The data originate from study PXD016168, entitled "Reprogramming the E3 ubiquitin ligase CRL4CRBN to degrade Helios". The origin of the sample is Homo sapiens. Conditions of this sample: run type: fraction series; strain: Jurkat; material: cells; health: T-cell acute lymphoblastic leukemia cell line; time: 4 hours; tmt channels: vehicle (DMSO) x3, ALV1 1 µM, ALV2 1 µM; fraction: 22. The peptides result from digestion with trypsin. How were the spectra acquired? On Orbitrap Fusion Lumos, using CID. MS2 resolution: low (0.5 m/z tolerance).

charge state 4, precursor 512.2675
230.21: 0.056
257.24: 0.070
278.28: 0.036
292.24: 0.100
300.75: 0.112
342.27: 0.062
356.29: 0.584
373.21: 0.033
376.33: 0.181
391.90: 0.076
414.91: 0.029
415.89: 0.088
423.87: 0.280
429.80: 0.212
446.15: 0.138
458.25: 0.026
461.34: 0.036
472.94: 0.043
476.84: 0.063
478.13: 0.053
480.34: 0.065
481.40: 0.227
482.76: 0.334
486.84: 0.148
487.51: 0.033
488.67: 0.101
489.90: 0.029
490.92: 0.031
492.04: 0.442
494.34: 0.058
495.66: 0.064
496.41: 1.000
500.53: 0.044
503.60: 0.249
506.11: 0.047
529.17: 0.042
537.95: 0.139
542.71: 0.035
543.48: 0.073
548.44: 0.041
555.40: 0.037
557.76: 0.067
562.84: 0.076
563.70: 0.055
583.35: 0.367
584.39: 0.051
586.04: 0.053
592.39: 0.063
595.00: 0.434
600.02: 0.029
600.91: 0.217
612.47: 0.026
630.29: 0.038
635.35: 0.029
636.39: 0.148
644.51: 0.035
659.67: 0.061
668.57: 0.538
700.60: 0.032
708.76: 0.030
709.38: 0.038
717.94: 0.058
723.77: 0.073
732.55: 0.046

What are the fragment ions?
376.33 (y1 +K[+229.1629]), 612.47 (y3 +VH), 423.87 (y5²⁺ +SM[+15.9949]), 481.40 (y6²⁺ +D), 537.95 (y7²⁺ +I), 595.00 (y8²⁺ +N), 668.57 (y9²⁺ +F), 488.67 (y10³⁺ +Q), 583.35 (b3 +[+229.1629]-SEH), 292.24 (b3²⁺), 356.29 (b4²⁺ +Q), 429.80 (b5²⁺ +F), 486.84 (b6²⁺ +N), 600.91 (b8²⁺ +ID), 446.15 (b2 or y9³⁺), 584.39 (b3 M+1)

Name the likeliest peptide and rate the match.
[+229.1629]-SEHQFNIDSM[+15.9949]VHK[+229.1629]
Confidence: 0.99
Could also be: none

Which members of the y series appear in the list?
y1, y3, y5, y6, y7, y8, y9 and y10.

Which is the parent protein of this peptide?
Protein arginine N-methyltransferase 3 (PRMT3, O60678), residues 69 to 81.